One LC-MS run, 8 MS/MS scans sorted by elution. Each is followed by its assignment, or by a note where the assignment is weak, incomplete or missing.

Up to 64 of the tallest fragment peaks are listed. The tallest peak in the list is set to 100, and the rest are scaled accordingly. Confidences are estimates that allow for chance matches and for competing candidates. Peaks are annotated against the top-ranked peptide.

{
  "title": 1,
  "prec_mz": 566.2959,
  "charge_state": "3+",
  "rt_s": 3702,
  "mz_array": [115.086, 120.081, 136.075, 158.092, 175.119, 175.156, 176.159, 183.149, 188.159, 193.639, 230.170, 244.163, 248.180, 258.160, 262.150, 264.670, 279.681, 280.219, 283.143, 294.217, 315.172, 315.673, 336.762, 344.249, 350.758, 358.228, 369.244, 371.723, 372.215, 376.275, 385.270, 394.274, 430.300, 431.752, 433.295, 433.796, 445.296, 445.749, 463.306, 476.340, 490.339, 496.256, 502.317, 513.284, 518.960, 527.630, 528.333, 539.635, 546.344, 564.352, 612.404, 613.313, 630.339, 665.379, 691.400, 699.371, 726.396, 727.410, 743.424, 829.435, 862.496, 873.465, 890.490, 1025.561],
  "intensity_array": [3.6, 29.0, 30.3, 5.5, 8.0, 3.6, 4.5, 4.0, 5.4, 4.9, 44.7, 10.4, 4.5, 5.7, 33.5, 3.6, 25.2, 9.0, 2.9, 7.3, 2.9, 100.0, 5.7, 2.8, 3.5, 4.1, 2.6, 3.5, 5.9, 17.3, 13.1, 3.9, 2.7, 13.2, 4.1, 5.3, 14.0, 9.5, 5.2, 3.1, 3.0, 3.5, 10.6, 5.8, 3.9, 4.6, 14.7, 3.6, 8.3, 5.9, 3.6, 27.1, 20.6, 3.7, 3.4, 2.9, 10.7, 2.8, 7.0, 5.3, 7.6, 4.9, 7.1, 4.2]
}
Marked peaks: 376.275 y1, 463.306 y2, 564.352 y3, 193.639 b1(2+), 258.160 b2(2+), 630.339 b3, 315.673 b3(2+), 743.424 b4, 372.215 b4(2+), 890.490 b5, 445.749 b5(2+), 445.296 y2-H2O, 546.344 y3-H2O, 613.313 b3-NH3, 726.396 b4-NH3, 873.465 b5-NH3, 862.496 a5, 120.081 imm F, 136.075 imm Y, 230.170 cleaved tag
Possible identities: {"[TMT6plex]-REDIFY[Phospho]TSK[TMT6plex]": "85%", "[TMT6plex]-REDIFYT[Phospho]SK[TMT6plex]": "10%"}
PTMs: a TMT 6/10/11-plex tag on the N-terminus, phosphorylation on Y6 and a TMT 6/10/11-plex tag on K9; Calculated mass: 1695.8639 Da; Explained intensity: 57%; Observed mass: 1695.866 Da

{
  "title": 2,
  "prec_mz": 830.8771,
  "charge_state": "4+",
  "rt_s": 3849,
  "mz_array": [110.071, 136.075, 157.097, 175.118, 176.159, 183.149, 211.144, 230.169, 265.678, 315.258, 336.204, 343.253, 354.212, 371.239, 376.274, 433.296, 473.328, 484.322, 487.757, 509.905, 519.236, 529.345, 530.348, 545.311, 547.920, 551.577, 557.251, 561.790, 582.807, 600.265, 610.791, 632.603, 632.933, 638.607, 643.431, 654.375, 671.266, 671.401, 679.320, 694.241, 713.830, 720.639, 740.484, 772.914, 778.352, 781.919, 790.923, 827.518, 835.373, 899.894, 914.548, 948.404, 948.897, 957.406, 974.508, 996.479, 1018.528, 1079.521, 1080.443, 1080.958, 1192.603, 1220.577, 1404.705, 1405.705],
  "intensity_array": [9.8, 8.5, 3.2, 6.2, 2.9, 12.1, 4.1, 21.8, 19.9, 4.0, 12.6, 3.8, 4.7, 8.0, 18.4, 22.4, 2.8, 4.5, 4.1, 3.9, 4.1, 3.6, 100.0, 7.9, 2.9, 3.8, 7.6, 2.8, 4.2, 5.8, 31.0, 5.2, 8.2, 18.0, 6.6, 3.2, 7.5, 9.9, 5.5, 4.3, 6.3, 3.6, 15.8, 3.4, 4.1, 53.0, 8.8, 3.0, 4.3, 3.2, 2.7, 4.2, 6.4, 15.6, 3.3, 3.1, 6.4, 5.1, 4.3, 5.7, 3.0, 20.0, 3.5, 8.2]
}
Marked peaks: 376.274 y1, 433.296 y2, 530.348 y3, 265.678 y3(2+), 643.431 y4, 740.484 y5, 827.518 y6, 914.548 y7, 671.401 b4, 336.204 b4(2+), 974.508 b7, 487.757 b7(2+), 1220.577 b9, 610.791 b9(2+), 679.320 b10(2+), 671.266 b15(3+), 654.375 b4-NH3, 713.830 b11-H3PO4(2+), 778.352 b12-H3PO4(2+), 835.373 b13-H3PO4(2+), 899.894 b14-H3PO4(2+), 957.406 b15-H3PO4(2+), 183.149 int(PL-CO), 211.144 int(PL), 110.071 imm H, 136.075 imm Y, 230.169 cleaved tag
Possible identities: {"[TMT6plex]-GRLDSSEMDHS[Phospho]ENEDYTMSSPLPGK[TMT6plex]": "99%"}
PTMs: a TMT 6/10/11-plex tag on the N-terminus, phosphorylation on S11 and a TMT 6/10/11-plex tag on K25; Calculated mass: 3319.4780 Da; Explained intensity: 61%; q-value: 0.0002; Observed mass: 3319.479 Da

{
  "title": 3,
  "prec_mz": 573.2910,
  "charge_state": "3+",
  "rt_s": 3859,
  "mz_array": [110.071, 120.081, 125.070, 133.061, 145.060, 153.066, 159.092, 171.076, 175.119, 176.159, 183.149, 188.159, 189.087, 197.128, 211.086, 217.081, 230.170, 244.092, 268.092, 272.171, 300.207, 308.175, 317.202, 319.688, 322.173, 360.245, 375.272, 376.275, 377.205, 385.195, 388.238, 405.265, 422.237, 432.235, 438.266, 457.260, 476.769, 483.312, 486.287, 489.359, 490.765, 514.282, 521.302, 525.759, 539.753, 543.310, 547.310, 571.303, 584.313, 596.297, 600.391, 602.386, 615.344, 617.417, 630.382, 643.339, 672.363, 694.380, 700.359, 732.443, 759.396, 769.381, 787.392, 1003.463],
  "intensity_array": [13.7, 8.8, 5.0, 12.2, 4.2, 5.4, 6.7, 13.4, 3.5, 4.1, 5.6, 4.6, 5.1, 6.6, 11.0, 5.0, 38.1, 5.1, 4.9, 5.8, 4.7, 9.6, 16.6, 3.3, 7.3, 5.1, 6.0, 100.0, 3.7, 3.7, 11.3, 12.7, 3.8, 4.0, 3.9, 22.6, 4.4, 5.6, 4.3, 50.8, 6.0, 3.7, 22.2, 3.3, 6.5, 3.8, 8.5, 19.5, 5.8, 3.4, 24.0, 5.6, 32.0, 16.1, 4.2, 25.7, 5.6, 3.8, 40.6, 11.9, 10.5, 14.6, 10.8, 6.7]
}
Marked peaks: 376.275 y1, 489.359 y2, 617.417 y3, 732.443 y4, 317.202 b1, 388.238 b2, 600.391 y3-NH3, 457.260 b3-H3PO4, 643.339 b4-H3PO4, 700.359 b5-H3PO4, 787.392 b6-H3PO4, 1003.463 b8-H3PO4, 360.245 a2, 145.060 int(GS), 171.076 int(ST-H2O), 189.087 int(ST), 217.081 int(TD), 244.092 int(DQ), 159.092 imm W, 230.170 cleaved tag
Possible identities: {"[TMT6plex]-SAS[Phospho]WGSTDQLK[TMT6plex]": "99%"}
PTMs: a TMT 6/10/11-plex tag on the N-terminus, phosphorylation on S3 and a TMT 6/10/11-plex tag on K11; Calculated mass: 1716.8490 Da; Explained intensity: 56%; Observed mass: 1716.851 Da

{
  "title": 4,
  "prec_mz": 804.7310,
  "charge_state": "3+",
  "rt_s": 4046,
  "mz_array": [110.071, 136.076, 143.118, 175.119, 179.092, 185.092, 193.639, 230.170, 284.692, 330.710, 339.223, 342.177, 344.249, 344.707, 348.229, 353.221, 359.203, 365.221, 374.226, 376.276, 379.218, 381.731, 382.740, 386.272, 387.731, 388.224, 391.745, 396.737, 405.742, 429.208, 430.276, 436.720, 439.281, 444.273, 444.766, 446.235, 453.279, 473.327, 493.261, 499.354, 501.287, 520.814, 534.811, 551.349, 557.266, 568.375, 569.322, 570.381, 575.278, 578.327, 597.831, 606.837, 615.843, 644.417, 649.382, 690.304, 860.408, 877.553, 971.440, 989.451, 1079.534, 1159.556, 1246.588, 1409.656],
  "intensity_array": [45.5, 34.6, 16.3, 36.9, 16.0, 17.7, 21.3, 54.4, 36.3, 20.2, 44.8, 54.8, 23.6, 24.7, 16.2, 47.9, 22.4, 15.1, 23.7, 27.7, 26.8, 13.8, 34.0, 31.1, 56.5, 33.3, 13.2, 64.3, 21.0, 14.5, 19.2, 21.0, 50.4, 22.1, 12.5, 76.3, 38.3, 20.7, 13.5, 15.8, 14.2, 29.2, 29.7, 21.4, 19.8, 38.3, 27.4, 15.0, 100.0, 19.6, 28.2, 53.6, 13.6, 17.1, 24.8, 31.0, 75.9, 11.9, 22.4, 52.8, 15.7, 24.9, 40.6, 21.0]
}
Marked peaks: 175.119 y1, 359.203 y3, 446.235 y4, 575.278 y5, 690.304 y6, 860.408 y8, 989.451 y9, 1159.556 y11, 1246.588 y12, 1409.656 y13, 386.272 b1, 193.639 b1(2+), 499.354 b2, 342.177 y3-NH3, 429.208 y4-NH3, 557.266 y5-H2O, 971.440 y9-H2O, 568.375 b3-H3PO4, 284.692 b3-H3PO4(2+), 353.221 b4-H3PO4(2+), 396.737 b5-H3PO4(2+), 436.720 b5-H2O(2+), 453.279 b6-H3PO4(2+), 493.261 b6-H2O(2+), 534.811 b7-H3PO4(2+), 578.327 b8-H3PO4(2+), 606.837 b9-H3PO4(2+), 185.092 int(SP), 110.071 imm H, 136.076 imm Y, 230.170 cleaved tag
Possible identities: {"[TMT6plex]-RIS[Phospho]HSLYSGIEGLDESPSR": "99%"}
PTMs: a TMT 6/10/11-plex tag on the N-terminus and phosphorylation on S3; Calculated mass: 2411.1685 Da; Explained intensity: 60%; Observed mass: 2411.171 Da

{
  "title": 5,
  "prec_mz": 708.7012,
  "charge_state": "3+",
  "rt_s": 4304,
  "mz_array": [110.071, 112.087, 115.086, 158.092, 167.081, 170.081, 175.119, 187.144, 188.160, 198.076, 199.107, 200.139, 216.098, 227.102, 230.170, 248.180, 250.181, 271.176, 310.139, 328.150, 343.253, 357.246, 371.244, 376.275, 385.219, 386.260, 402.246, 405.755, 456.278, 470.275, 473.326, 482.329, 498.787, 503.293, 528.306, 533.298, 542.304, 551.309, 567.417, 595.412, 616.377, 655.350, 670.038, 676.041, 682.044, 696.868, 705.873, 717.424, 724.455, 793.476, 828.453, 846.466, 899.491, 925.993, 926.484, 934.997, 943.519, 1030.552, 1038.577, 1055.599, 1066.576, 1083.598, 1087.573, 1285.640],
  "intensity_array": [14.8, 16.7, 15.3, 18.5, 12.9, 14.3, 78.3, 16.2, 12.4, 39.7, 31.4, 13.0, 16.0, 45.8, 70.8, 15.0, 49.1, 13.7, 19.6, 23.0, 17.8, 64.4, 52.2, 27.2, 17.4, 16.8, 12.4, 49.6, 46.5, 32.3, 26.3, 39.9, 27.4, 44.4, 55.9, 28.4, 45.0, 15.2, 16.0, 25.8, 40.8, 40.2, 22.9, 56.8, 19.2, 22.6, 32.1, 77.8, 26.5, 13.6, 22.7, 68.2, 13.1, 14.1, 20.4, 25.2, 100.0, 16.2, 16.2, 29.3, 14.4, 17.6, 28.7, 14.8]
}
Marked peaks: 175.119 y1, 402.246 y3, 503.293 y4, 616.377 y5, 717.424 y6, 846.466 y7, 943.519 y8, 1030.552 y9, 1087.573 y10, 343.253 b1, 250.181 b2(2+), 371.244 b4(2+), 158.092 y1-NH3, 271.176 y2-NH3, 385.219 y3-NH3, 828.453 y7-H2O, 926.484 y8-NH3, 1285.640 y12-H3PO4, 482.329 b2-NH3, 595.412 b3-NH3, 724.455 b4-NH3, 405.755 b5-H3PO4(2+), 470.275 b6-H3PO4(2+), 498.787 b7-H3PO4(2+), 1083.598 b8-H3PO4, 542.304 b8-H3PO4(2+), 655.350 b10-H3PO4(2+), 705.873 b11-H3PO4(2+), 676.041 precursor-H3PO4(3+), 199.107 int(PE-CO), 216.098 int(TN), 227.102 int(PE), 310.139 int(PET-H2O), 328.150 int(PET), 112.087 imm R-NH3, 230.170 cleaved tag
Possible identities: {"[TMT6plex]-LRLES[Phospho]EGSPETLTNLR": "99%"}
PTMs: a TMT 6/10/11-plex tag on the N-terminus and phosphorylation on S5; Calculated mass: 2123.0827 Da; Explained intensity: 67%; Observed mass: 2123.082 Da

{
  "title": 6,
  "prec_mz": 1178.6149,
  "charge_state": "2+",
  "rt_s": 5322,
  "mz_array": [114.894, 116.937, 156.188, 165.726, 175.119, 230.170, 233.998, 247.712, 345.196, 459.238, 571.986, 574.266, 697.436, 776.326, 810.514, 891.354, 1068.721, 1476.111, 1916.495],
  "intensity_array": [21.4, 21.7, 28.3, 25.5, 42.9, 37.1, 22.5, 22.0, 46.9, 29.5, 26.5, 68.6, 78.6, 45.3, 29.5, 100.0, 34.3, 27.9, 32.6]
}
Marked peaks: 175.119 y1, 697.436 y7, 810.514 y8, 345.196 b1, 459.238 b2, 574.266 b3, 776.326 b5, 891.354 b6, 230.170 cleaved tag
Possible identities: {"[TMT6plex]-DNDSDDVESNLLLPAGIALR": "90%"}
PTMs: a TMT 6/10/11-plex tag on the N-terminus; Calculated mass: 2355.2121 Da; Explained intensity: 65%; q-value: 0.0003; Observed mass: 2355.215 Da

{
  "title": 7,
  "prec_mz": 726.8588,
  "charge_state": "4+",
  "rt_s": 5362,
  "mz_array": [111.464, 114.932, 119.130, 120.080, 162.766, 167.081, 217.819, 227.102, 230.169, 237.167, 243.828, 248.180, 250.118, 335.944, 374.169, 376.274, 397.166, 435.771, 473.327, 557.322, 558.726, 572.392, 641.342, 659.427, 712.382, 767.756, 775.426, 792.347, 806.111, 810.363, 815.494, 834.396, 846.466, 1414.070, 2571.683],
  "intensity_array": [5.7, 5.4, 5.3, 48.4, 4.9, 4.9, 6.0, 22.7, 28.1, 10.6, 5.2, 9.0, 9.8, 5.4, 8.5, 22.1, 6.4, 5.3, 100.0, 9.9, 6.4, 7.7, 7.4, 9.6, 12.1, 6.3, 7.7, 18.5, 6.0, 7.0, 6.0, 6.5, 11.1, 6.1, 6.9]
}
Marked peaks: 376.274 y1, 473.327 y2, 237.167 y2(2+), 572.392 y3, 659.427 y4, 397.166 b1, 810.363 b6, 641.342 b5-H3PO4, 712.382 b6-H3PO4, 792.347 b6-H2O, 227.102 int(PE), 374.169 int(PEF), 120.080 imm F, 230.169 cleaved tag
Possible identities: {"[TMT6plex]-S[Phospho]APSSAPST[Phospho]PLSTDAPEFLSVPK[TMT6plex]": "30%", "[TMT6plex]-SAPS[Phospho]SAPST[Phospho]PLSTDAPEFLSVPK[TMT6plex]": "20%", "[TMT6plex]-S[Phospho]APSSAPS[Phospho]TPLSTDAPEFLSVPK[TMT6plex]": "10%", "[TMT6plex]-SAPS[Phospho]SAPS[Phospho]TPLSTDAPEFLSVPK[TMT6plex]": "5%"}
Observed mass: 2903.406 Da

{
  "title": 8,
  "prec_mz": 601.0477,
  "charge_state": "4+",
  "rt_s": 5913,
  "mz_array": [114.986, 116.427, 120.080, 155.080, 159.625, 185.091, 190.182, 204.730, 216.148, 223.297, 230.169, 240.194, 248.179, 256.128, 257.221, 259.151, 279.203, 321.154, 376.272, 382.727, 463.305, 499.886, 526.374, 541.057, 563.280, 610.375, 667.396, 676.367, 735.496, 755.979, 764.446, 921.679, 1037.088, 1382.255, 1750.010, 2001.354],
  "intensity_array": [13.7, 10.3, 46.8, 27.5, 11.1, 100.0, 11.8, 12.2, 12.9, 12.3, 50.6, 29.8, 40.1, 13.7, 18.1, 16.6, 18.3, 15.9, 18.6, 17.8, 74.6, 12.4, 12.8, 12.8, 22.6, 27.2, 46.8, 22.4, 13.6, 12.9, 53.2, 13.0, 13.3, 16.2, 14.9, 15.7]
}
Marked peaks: 376.272 y1, 463.305 y2, 610.375 y3, 667.396 y4, 764.446 y5, 382.727 y5(2+), 185.091 b2, 256.128 b3, 155.080 int(PG), 120.080 imm F, 230.169 cleaved tag
Possible identities: {"[Acetyl]-AAAS[Phospho]VT[Phospho]PPGSLELLQPGFSK[TMT6plex]": "45%", "[Acetyl]-AAASVT[Phospho]PPGS[Phospho]LELLQPGFSK[TMT6plex]": "40%", "[Acetyl]-AAAS[Phospho]VTPPGS[Phospho]LELLQPGFSK[TMT6plex]": "5%"}
Observed mass: 2400.162 Da

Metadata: The sample analysed here came from Homo sapiens. Experimental condition: material: biliary tract cancer cells; strain: KKU-100; time: 30 min; extract: Fe(III)-IMAC phosphopeptide enrichment. Enzymatic digestion was performed using trypsin. Acquisition instrument: Q Exactive.